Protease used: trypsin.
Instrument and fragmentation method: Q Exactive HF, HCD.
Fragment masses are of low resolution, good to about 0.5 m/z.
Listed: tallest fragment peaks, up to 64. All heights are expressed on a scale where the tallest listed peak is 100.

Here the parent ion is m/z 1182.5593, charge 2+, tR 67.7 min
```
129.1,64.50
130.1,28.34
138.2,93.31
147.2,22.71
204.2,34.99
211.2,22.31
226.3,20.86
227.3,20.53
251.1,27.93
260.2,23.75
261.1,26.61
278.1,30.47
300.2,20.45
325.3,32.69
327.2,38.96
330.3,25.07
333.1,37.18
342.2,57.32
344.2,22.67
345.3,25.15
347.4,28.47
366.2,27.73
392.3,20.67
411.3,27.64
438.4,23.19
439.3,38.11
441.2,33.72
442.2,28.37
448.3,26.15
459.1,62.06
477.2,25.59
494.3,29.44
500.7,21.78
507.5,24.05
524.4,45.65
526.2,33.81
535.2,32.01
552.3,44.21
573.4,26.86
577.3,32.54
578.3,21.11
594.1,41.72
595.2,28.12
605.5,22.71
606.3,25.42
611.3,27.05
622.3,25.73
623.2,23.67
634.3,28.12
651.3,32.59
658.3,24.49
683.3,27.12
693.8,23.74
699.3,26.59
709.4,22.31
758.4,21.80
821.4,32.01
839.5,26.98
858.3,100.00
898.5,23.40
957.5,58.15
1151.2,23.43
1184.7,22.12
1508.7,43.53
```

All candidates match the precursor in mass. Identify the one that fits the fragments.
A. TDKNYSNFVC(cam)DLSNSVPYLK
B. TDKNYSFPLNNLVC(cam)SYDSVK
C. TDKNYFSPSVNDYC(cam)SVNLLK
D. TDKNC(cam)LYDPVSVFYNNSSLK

Candidate B.

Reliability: almost certain
Interpreted peaks: 129.1 y1-H2O | 147.2 y1 | 327.2 b3-H2O | 333.1 y3 | 345.3 b3 | 441.2 b4-H2O | 448.3 y4 | 459.1 b4 | 611.3 y5 | 622.3 b5 | 709.4 b6 | 839.5 b7-NH3 | 858.3 y7 | 957.5 y8 | 1184.7 y10 | 1508.7 y13